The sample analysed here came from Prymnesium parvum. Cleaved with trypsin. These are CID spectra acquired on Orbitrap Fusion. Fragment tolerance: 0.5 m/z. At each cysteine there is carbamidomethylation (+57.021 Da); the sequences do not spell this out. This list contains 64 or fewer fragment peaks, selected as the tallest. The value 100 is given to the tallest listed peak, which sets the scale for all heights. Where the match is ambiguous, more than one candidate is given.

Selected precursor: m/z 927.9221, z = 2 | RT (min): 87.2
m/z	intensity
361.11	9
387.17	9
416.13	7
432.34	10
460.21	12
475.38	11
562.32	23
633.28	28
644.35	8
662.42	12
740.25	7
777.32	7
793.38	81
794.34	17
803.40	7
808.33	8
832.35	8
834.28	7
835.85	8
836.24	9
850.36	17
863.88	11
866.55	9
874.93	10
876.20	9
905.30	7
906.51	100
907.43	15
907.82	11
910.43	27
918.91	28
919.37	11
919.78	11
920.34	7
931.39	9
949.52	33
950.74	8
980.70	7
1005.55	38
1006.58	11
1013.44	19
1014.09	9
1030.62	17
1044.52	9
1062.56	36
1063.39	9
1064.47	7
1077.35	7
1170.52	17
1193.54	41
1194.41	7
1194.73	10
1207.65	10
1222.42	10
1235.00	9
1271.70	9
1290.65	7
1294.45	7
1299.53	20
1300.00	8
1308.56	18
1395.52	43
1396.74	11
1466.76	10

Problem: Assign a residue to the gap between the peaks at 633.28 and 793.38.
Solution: A gap of 160.10 fits cysteine (C) with carbamidomethylation, residue mass 160.03.

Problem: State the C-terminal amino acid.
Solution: Arginine (R)

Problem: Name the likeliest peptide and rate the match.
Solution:
1. LAGFASDGMVLCASNADR [secure, 99%]

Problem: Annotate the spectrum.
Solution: 361.11 y3 or a4, 432.34 a5, 460.21 b5, 475.38 y4, 562.32 y5, 633.28 y6, 644.35 b7-H2O, 662.42 b7, 793.38 y7, 794.34 y7+i, 832.35 b9-H2O, 835.85 y16²⁺, 850.36 b9, 906.51 y8, 907.43 y8+i, 918.91 precursor-H2O²⁺, 931.39 b10-H2O, 949.52 b10, 1005.55 y9, 1006.58 y9+i, 1044.52 b11-H2O, 1062.56 b11, 1063.39 b11+i, 1193.54 y11, 1194.41 y11+i, 1290.65 y12-H2O, 1308.56 y12, 1395.52 y13, 1466.76 y14

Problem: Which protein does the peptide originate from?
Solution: tRNA-binding domain-containing protein (AB1Y20_011108, A0AB34ILP3), residues 128 to 145.

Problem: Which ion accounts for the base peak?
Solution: m/z 906.51 is labelled y8, which refers to the last 8 residues (LCASNADR), charge 1+.